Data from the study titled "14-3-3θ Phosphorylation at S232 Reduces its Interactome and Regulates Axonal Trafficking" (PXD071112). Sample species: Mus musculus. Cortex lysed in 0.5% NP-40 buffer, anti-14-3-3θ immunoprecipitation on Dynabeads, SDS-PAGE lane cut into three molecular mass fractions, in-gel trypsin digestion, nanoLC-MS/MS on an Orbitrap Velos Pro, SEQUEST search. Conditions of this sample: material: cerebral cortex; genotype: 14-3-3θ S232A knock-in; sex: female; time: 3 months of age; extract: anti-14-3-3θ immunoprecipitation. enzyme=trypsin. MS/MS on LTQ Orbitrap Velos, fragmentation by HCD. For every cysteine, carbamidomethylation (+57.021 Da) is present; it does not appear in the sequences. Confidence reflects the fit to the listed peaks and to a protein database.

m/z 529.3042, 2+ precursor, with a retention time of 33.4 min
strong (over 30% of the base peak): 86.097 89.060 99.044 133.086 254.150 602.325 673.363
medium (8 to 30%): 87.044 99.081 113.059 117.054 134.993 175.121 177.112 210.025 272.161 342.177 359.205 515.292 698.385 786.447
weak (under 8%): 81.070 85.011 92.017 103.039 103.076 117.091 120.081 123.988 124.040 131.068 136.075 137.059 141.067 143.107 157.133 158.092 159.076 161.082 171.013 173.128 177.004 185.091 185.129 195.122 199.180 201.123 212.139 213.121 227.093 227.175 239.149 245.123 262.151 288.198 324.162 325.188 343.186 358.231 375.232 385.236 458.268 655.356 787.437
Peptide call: KTLAEGVPSR (likely, 65%)
Observed mass: 1056.594 Da
Fragment matches:
86.10: L/I immonium
254.15: int. GVP
342.18: y3-NH3
175.12: y1
359.21: y3
515.29: y5
272.16: b5²⁺
458.27: y4
262.15: y2
245.12: y2-NH3
158.09: y1-NH3
212.14: b2-H2O
213.12: b2-NH3